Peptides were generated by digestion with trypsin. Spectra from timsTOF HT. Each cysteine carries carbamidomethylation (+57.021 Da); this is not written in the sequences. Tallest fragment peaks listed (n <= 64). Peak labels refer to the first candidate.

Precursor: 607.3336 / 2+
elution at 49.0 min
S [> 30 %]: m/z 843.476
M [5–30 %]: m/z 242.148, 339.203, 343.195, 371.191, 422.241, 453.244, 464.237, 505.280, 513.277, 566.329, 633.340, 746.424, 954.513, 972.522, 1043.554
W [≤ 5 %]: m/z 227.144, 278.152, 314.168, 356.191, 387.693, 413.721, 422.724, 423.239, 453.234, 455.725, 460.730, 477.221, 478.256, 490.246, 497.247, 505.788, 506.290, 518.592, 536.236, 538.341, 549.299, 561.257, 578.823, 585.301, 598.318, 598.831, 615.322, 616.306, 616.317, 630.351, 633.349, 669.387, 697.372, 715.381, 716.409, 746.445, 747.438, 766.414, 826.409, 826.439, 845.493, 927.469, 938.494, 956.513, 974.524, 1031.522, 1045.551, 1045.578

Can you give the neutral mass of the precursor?
(m/z − 1.00728) × 2 = 1212.653 Da.

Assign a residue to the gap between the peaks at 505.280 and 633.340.
The distance between the peaks is 128.060, which fits the residue mass of glutamine (Q), 128.059.

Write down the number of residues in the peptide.
11 residues.

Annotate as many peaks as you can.
* 242.148 = b3
* 278.152 = y2
* 314.168 = internal-LAE
* 339.203 = internal-PLQ
* 343.195 = a4
* 356.191 = internal-LQN
* 371.191 = b4
* 422.241 = y7++
* 453.244 = internal-PLQN
* 505.280 = y4
* 513.277 = y9-H2O++
* 566.329 = internal-PLQNL
* 578.823 = y10++
* 616.317 = y5-NH3
* 633.340 = y5
* 697.372 = internal-PLQNLM
* 746.424 = y6
* 826.439 = y7-NH3
* 843.476 = y7
* 954.513 = y8-H2O
* 972.522 = y8
* 1043.554 = y9

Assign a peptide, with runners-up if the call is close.
GLAEPLQNLMK
Reliability: secure, 99%
Could also be: none

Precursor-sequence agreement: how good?
Computed m/z 607.3341, giving -0.8 ppm error.